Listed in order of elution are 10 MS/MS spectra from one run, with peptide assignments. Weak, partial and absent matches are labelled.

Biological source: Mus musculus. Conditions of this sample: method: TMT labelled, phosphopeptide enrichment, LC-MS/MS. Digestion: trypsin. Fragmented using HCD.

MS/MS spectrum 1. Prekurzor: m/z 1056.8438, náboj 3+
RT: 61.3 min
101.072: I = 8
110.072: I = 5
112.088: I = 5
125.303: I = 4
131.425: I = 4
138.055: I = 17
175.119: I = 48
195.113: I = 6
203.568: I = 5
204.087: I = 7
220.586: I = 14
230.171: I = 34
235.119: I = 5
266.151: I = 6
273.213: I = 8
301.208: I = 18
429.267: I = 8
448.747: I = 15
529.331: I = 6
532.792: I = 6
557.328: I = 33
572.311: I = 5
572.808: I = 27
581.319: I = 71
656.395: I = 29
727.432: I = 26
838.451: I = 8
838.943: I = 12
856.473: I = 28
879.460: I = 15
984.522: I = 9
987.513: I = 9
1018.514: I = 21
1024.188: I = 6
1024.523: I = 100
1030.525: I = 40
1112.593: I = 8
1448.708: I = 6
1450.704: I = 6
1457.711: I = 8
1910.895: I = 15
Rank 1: (tmt)-AQQVAEQQSQQEQGGT(ph)PPAPHSPFRR
How sure: 0.65
Runners-up: (tmt)-AQQVAEQQS(ph)QQEQGGTPPAPHSPFRR (confidence 0.20)
Positional isomers that this scan does not fully resolve.
From protein: Rho GTPase-activating protein 33 (Arhgap33, Q80YF9)
Location: 928-953
Peaks accounted for for the leading candidate: 101.072 [Imm-Q], 110.072 [Imm-H], 112.088 [Imm-R-NH3], 175.119 [y1], 195.113 [internal PP], 230.171 [intact tag], 235.119 [internal PH], 266.151 [internal PPA], 273.213 [a1], 301.208 [b1], 429.267 [b2], 448.747 [y7++], 529.331 [a3], 532.792 [y9++], 557.328 [b3], 572.311 [y10-H2O++], 572.808 [y10-NH3++], 581.319 [y10++], 656.395 [b4], 727.432 [b5], 856.473 [b6], 879.460 [y7-NH3], 1024.188 [precursor-H3PO4+++], 1112.593 [b8]

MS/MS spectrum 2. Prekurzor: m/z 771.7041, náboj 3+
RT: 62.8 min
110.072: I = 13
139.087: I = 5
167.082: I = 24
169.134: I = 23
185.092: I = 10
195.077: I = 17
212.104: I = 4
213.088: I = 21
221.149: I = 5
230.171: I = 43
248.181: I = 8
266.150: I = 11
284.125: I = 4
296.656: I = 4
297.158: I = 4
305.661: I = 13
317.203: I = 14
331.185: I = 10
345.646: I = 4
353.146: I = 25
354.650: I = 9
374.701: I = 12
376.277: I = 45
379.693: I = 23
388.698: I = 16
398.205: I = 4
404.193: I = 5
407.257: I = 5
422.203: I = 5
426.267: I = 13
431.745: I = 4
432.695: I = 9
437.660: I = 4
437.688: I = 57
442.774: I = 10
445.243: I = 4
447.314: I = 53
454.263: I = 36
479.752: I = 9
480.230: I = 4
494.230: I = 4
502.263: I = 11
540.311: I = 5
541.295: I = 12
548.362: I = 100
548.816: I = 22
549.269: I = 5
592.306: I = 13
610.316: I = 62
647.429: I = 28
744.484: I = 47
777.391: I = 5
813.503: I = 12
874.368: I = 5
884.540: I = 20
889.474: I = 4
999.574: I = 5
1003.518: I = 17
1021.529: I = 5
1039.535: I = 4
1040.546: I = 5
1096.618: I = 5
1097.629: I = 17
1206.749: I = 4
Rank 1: (tmt)-SHSS(ph)PSLNPDAS(ph)PVTAK(tmt)
How sure: 0.98
Formula: C87[13C]8H157N23[15N]2O37P2
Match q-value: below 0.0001
From protein: PH and SEC7 domain-containing protein 3 (Psd3, Q2PFD7)
Location: 998-1014
Stretches of unproven order: P5-S12
Peaks accounted for: 110.072 [Imm-H], 167.082 [internal PS-H2O], 185.092 [internal PS], 212.104 [internal NP], 213.088 [internal PD], 230.171 [intact tag], 284.125 [internal PDA], 305.661 [b4-H3PO4++], 317.203 [b1], 345.646 [b4-H2O++], 354.650 [b4++], 376.277 [y1], 407.257 [y6-H3PO4++], 426.267 [a2], 437.688 [b6-H2O++], 442.774 [y7-H3PO4++], 447.314 [y2], 454.263 [b2], 494.230 [b7-H2O++], 541.295 [b3], 548.362 [y3], 548.816 [y9-H3PO4++], 610.316 [b4-H3PO4], 647.429 [y4], 744.484 [y5], 813.503 [y6-H3PO4], 874.368 [b6-H2O], 884.540 [y7-H3PO4], 999.574 [y8-H3PO4], 1021.529 [b8-H3PO4], 1096.618 [y9-H3PO4]

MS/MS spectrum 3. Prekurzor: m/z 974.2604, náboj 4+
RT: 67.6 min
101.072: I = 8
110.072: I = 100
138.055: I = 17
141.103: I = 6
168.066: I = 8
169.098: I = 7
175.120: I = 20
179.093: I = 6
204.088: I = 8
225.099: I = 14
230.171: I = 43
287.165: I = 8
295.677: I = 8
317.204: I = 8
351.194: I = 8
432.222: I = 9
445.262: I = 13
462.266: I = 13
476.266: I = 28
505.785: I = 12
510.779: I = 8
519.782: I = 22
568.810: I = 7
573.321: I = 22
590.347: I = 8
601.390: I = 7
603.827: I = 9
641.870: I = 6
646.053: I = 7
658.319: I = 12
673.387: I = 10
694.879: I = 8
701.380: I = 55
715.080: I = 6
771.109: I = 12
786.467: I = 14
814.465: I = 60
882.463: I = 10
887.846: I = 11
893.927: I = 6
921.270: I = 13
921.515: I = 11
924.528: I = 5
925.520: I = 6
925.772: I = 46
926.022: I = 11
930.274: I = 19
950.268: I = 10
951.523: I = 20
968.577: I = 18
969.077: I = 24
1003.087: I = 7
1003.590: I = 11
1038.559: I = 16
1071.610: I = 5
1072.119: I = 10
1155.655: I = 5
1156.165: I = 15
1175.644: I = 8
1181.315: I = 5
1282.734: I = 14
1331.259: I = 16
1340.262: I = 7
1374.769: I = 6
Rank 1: (tmt)-SQQQLHSPALS(ph)PAHS(ph)PAK(tmt)QPLGK(tmt)PEQER
How sure: 0.99
Formula: C155[13C]12H274N45[15N]3O54P2
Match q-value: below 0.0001
From protein: Protein bassoon (Bsn, O88737)
Location: 235-262
Stretches of unproven order: P8-A9, L10-S15, P16-Q19, P20-K23, P24-E25, Q26-E27
Peaks accounted for: 101.072 [Imm-Q], 110.072 [Imm-H], 141.103 [internal PA-CO], 169.098 [internal PA], 175.120 [y1], 225.099 [internal HS], 230.171 [intact tag], 317.204 [b1], 432.222 [y3], 445.262 [b2], 476.266 [b6++], 510.779 [b7-H2O++], 519.782 [b7++], 573.321 [b3], 603.827 [b9++], 641.870 [y9++], 646.053 [y13+++], 658.319 [y5], 673.387 [a4], 694.879 [b11-H3PO4++], 701.380 [b4], 786.467 [a5], 814.465 [b5], 951.523 [b6], 968.577 [y13++], 969.077 [y13++ isotope], 1003.087 [y14-H3PO4++], 1003.590 [y14-H3PO4++ isotope], 1038.559 [b7], 1071.610 [y15-H3PO4++], 1072.119 [y15-H3PO4++ isotope], 1155.655 [y17-H3PO4++], 1282.734 [y9]

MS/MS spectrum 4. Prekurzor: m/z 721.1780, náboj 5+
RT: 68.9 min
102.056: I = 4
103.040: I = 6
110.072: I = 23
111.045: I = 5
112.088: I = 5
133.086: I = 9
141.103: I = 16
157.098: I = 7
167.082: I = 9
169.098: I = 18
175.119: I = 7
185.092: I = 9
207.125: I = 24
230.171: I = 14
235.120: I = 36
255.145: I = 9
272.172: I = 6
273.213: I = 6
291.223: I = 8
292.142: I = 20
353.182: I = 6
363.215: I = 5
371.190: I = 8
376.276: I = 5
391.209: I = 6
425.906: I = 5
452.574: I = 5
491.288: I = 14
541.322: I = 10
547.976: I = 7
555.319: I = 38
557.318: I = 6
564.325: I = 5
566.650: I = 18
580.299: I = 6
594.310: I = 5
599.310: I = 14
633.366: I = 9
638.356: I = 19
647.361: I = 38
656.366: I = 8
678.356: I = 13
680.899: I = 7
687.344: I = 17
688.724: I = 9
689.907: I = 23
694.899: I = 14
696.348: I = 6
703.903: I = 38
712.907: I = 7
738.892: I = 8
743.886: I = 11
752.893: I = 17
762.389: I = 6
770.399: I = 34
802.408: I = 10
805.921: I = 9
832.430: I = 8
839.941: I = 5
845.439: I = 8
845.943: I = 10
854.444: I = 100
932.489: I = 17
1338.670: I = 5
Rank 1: (tmt)-AS(ph)RPLSASQPSLPHGVPAPSPAASARPASSSTPR
How sure: 0.40
Runners-up: (tmt)-ASRPLS(ph)ASQPSLPHGVPAPSPAASARPASSSTPR (confidence 0.25); (tmt)-ASRPLSAS(ph)QPSLPHGVPAPSPAASARPASSSTPR (confidence 0.20); anything else (confidence 0.15)
Positional isomers that this scan does not fully resolve.
From protein: Potassium/sodium hyperpolarization-activated cyclic nucleotide-gated channel 2 (Hcn2, O88703)
Location: 788-821
Peaks accounted for for the leading candidate: 110.072 [Imm-H], 112.088 [Imm-R-NH3], 141.103 [internal PA-CO], 157.098 [internal GV], 167.082 [internal PS-H2O], 169.098 [internal PA], 175.119 [y1], 185.092 [internal PS], 207.125 [internal PH-CO], 230.171 [intact tag], 235.120 [internal PH], 255.145 [y2-NH3], 272.172 [y2], 273.213 [a1], 292.142 [internal PHG], 353.182 [y7++], 391.209 [internal PHGV], 452.574 [y14+++], 491.288 [b8-H3PO4++], 555.319 [b9-H3PO4++], 580.299 [b14+++], 594.310 [y12++], 599.310 [b15+++], 647.361 [b11-H3PO4++], 678.356 [y14++], 687.344 [y7-H2O], 696.348 [b11++], 703.903 [b12-H3PO4++], 743.886 [b12-H2O++], 752.893 [b12++], 770.399 [y16++], 802.408 [y8], 805.921 [y17++], 845.439 [y18-H2O++], 845.943 [y18-H2O++ isotope], 854.444 [y18++], 932.489 [y20++], 1338.670 [y14-NH3]

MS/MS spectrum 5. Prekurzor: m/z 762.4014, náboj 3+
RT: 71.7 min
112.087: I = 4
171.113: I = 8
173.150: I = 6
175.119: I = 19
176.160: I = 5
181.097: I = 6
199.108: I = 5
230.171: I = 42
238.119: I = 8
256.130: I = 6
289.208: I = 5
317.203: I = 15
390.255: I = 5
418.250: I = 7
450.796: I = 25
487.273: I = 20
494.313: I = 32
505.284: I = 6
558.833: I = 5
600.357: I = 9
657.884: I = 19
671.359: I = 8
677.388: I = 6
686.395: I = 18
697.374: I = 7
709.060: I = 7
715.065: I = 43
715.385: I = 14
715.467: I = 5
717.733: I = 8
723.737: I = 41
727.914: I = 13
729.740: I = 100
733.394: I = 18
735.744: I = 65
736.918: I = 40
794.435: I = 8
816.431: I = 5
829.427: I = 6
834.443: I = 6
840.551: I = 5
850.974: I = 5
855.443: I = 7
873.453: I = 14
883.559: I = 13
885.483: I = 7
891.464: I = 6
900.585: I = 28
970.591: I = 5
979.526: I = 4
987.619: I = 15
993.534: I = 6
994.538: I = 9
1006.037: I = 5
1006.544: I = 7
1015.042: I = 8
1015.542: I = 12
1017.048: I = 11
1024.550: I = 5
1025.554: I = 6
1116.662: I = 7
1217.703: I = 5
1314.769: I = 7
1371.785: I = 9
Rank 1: (tmt)-STS(ph)IDTGPTESPASLK(tmt)R
How sure: 0.60
Runners-up: (tmt)-STSIDT(ph)GPTESPASLK(tmt)R (confidence 0.35)
Positional isomers that this scan does not fully resolve.
From protein: Intersectin-1 (Itsn1, Q9Z0R4)
Location: 969-985
Peaks accounted for for the leading candidate: 112.087 [Imm-R-NH3], 171.113 [internal PT-CO], 175.119 [y1], 181.097 [internal PT-H2O], 199.108 [internal PT], 230.171 [intact tag], 238.119 [internal TGP-H2O], 256.130 [internal TGP], 289.208 [a1], 317.203 [b1], 390.255 [a2], 418.250 [b2], 450.796 [y6++], 487.273 [b3-H3PO4], 494.313 [y7++], 558.833 [y8++], 600.357 [b4-H3PO4], 657.884 [y10++], 677.388 [y11-H2O++], 686.395 [y11++], 715.385 [b5-H3PO4], 715.467 [y4-NH3], 727.914 [y12-H2O++], 729.740 [precursor-H3PO4+++], 736.918 [y12++], 794.435 [y13++], 816.431 [b6-H3PO4], 850.974 [y14++], 873.453 [b7-H3PO4], 883.559 [y6-NH3], 885.483 [y15-H3PO4++], 900.585 [y6], 970.591 [y7-NH3], 987.619 [y7], 1116.662 [y8], 1217.703 [y9], 1314.769 [y10], 1371.785 [y11]

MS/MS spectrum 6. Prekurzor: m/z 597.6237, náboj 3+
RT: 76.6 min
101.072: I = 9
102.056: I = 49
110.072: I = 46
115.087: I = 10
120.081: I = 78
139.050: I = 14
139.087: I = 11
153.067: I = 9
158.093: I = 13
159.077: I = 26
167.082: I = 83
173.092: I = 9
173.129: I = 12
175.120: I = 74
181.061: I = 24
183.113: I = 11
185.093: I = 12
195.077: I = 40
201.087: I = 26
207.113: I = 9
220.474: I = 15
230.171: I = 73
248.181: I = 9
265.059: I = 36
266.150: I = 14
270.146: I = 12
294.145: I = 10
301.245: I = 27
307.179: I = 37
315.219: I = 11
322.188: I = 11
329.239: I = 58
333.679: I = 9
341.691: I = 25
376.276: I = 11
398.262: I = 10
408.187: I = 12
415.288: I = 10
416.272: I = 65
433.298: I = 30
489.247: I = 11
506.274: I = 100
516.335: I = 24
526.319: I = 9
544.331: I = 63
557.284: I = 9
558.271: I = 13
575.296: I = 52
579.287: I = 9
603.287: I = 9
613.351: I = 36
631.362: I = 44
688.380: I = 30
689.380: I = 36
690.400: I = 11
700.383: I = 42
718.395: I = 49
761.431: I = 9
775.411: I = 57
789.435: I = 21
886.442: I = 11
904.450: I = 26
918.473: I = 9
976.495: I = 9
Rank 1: (tmt)-VSQSSAESLS(ph)PSFR
How sure: 0.98
Formula: C70[13C]4H121N19[15N]O29P
From protein: Inactive tyrosine-protein kinase PRAG1 (Prag1, Q571I4)
Location: 711-724
Stretches of unproven order: S8-S10, P11-S12
Peaks accounted for: 101.072 [Imm-Q], 102.056 [Imm-E], 120.081 [Imm-F], 158.093 [y1-NH3], 159.077 [internal SA], 167.082 [internal PS-H2O], 173.092 [internal AE-CO], 175.120 [y1], 185.093 [internal PS], 201.087 [internal AE], 230.171 [intact tag], 265.059 [internal S(ph)P], 301.245 [a1], 322.188 [y2], 329.239 [b1], 398.262 [b2-H2O], 416.272 [b2], 489.247 [y4-NH3], 506.274 [y4], 516.335 [a3], 526.319 [b3-H2O], 544.331 [b3], 575.296 [y5-H3PO4], 613.351 [b4-H2O], 631.362 [b4], 688.380 [y6-H3PO4], 690.400 [a5], 700.383 [b5-H2O], 718.395 [b5], 775.411 [y7-H3PO4], 789.435 [b6], 904.450 [y8-H3PO4], 918.473 [b7]

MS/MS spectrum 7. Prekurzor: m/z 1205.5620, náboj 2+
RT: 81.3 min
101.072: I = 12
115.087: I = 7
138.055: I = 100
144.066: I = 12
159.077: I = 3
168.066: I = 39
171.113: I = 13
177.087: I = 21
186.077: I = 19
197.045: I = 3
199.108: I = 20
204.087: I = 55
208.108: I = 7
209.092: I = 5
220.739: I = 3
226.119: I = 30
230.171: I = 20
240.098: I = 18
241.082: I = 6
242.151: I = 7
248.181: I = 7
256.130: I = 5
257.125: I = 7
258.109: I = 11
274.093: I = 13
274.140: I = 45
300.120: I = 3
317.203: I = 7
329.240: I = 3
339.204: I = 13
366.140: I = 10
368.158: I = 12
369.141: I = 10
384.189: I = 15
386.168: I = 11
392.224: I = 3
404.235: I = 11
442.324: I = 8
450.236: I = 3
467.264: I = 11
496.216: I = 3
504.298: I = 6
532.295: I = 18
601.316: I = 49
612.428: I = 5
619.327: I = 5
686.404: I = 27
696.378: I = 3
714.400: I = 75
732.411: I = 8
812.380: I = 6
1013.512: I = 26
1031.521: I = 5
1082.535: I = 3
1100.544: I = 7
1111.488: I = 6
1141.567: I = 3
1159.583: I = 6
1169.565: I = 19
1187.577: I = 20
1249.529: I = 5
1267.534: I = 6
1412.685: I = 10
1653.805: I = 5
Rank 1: (tmt)-SSQSLPSDSS(ph)PQLQQEQPTG
How sure: 0.60
Runners-up: (tmt)-SSQSLPSDS(ph)SPQLQQEQPTG (confidence 0.20); (tmt)-SSQSLPS(ph)DSSPQLQQEQPTG (confidence 0.15)
Positional isomers that this scan does not fully resolve.
From protein: Synaptojanin-1 (Synj1, Q8CHC4)
Location: 1290-1309
Peaks accounted for for the leading candidate: 101.072 [Imm-Q], 159.077 [y2-H2O], 177.087 [y2], 230.171 [intact tag], 256.130 [y3-H2O], 274.140 [y3], 300.120 [internal PSD], 317.203 [b1], 339.204 [internal PQL], 368.158 [internal QQE-H2O], 384.189 [y4-H2O], 386.168 [internal QQE], 404.235 [b2], 467.264 [internal PQLQ], 504.298 [a3], 532.295 [b3], 601.316 [b4-H2O], 619.327 [b4], 714.400 [b5-H2O], 732.411 [b5], 1013.512 [b8-H2O], 1031.521 [b8], 1100.544 [b9-H2O], 1187.577 [b10-H3PO4], 1267.534 [b10-H2O], 1412.685 [b12-H3PO4]

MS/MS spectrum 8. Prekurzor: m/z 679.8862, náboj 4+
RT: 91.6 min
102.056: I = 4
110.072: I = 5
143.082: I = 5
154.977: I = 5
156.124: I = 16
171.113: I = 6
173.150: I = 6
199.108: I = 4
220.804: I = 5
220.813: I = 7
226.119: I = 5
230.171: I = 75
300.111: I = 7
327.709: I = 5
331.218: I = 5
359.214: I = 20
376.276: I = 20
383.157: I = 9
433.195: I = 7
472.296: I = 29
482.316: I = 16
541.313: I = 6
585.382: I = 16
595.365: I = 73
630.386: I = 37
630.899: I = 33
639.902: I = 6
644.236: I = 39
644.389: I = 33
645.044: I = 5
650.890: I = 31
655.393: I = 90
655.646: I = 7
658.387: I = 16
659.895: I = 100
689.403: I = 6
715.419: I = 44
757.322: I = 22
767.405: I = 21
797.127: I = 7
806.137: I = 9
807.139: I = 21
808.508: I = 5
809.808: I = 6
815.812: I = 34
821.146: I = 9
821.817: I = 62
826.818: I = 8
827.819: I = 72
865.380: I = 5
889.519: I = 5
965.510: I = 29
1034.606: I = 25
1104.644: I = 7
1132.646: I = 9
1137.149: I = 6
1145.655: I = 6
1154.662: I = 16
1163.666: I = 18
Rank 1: (tmt)-ELITTK(tmt)DTS(ph)PEK(tmt)TEK(tmt)
How sure: 0.65
Runners-up: (tmt)-ELIT(ph)TK(tmt)DTSPEK(tmt)TEK(tmt) (confidence 0.10); (tmt)-ELITTK(tmt)DT(ph)SPEK(tmt)TEK(tmt) (confidence 0.10); (tmt)-ELITT(ph)K(tmt)DTSPEK(tmt)TEK(tmt) (confidence 0.10)
Positional isomers that this scan does not fully resolve.
From protein: Microtubule-associated protein 2 (Map2, P20357)
Location: 1005-1019
Peaks accounted for for the leading candidate: 102.056 [Imm-E], 230.171 [intact tag], 331.218 [a1], 359.214 [b1], 376.276 [y1], 472.296 [b2], 482.316 [y4++], 585.382 [b3], 595.365 [y6++], 630.386 [b7++], 655.393 [precursor-H3PO4++++], 655.646 [precursor-H3PO4++++ isotope], 715.419 [b9-H3PO4++]

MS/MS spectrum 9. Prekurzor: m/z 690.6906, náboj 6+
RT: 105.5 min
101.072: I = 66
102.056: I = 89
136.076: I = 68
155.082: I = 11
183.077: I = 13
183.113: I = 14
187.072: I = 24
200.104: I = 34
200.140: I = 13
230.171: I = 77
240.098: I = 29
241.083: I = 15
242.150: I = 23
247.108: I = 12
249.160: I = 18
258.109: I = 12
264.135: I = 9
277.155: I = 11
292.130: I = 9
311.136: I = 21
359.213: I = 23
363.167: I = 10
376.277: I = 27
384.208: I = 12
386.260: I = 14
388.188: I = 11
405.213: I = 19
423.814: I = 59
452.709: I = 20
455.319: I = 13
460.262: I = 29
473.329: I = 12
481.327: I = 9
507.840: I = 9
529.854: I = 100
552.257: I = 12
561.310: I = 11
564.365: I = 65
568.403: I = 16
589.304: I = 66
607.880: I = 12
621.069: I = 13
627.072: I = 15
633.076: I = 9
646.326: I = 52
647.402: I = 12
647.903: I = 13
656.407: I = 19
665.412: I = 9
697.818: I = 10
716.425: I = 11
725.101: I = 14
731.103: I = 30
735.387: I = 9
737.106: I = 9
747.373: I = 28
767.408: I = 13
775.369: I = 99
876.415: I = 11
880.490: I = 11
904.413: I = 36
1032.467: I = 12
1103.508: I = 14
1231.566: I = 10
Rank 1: (tmt)-ETEGEEQAQYLQVTS(ph)C(cam)PK(tmt)IPSS(ph)PDLK(tmt)K(tmt)
How sure: 0.50
Runners-up: (tmt)-ETEGEEQAQYLQVT(ph)SC(cam)PK(tmt)IPSS(ph)PDLK(tmt)K(tmt) (confidence 0.35); (tmt)-ETEGEEQAQY(ph)LQVTSC(cam)PK(tmt)IPSS(ph)PDLK(tmt)K(tmt) (confidence 0.05)
Positional isomers that this scan does not fully resolve.
From protein: Potassium voltage-gated channel subfamily A member 2 (Kcna2, P63141)
Location: 420-446
Peaks accounted for for the leading candidate: 101.072 [Imm-Q], 102.056 [Imm-E], 136.076 [Imm-Y], 187.072 [internal EG], 200.104 [internal QA], 230.171 [intact tag], 240.098 [internal EQ-H2O], 242.150 [internal LQ], 249.160 [internal YL-CO], 258.109 [internal EQ], 264.135 [internal QY-CO], 277.155 [internal YL], 292.130 [internal QY], 359.213 [b1], 363.167 [internal AQY], 376.277 [y1], 405.213 [internal QYL], 423.814 [y3++], 455.319 [internal PK(tmt)], 460.262 [b2], 481.327 [y4++], 529.854 [y5++], 561.310 [a3], 564.365 [y6-H3PO4++], 568.403 [internal PK(tmt)I], 589.304 [b3], 607.880 [y7-H3PO4++], 646.326 [b4], 656.407 [y8-H3PO4++], 747.373 [a5], 775.369 [b5], 876.415 [a6], 904.413 [b6], 1032.467 [b7], 1103.508 [b8], 1231.566 [b9]

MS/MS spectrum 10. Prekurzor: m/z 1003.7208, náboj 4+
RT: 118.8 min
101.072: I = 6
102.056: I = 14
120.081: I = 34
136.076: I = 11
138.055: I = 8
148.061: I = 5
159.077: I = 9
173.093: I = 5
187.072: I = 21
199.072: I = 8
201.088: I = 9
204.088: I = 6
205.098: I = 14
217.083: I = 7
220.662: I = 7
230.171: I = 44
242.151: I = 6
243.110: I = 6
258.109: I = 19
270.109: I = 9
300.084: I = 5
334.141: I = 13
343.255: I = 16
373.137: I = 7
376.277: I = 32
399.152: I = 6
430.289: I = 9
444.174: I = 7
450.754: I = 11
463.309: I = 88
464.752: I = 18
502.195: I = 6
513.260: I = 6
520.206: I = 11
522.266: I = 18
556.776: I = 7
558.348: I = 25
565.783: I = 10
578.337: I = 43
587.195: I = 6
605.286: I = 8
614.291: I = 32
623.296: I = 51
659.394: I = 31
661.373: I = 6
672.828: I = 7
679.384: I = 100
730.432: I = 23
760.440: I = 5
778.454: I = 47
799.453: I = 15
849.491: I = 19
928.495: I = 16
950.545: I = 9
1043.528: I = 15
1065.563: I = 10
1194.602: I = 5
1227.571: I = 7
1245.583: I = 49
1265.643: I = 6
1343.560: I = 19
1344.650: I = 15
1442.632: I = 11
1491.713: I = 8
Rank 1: (tmt)-LSQTAS(ph)EDSDVFGEADAIQNNGTSAEDTAVTDSK(tmt)
How sure: 0.99
Formula: C156[13C]8H262N41[15N]2O71P
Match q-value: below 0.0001
From protein: Myelin basic protein (Mbp, P04370)
Location: 35-68
Stretches of unproven order: S6-D10, F12-S24
Peaks accounted for: 101.072 [Imm-Q], 102.056 [Imm-E], 120.081 [Imm-F], 159.077 [internal GT], 173.093 [internal TA], 187.072 [internal GE], 199.072 [internal DT-H2O], 201.088 [internal EA], 205.098 [internal FG], 217.083 [internal DT], 230.171 [intact tag], 242.151 [internal IQ], 243.110 [internal QN], 258.109 [internal GEA], 334.141 [internal FGE], 343.255 [b1], 373.137 [internal GEAD], 376.277 [y1], 430.289 [b2], 463.309 [y2], 558.348 [b3], 578.337 [y3], 659.394 [b4], 661.373 [y4-H2O], 679.384 [y4], 730.432 [b5], 760.440 [y5-H2O], 778.454 [y5], 799.453 [b6-H3PO4], 849.491 [y6], 928.495 [b7-H3PO4], 950.545 [y7], 1043.528 [b8-H3PO4], 1065.563 [y8], 1194.602 [y9], 1245.583 [b10-H3PO4], 1265.643 [y10], 1343.560 [b10], 1344.650 [b11-H3PO4], 1442.632 [b11], 1491.713 [b12-H3PO4]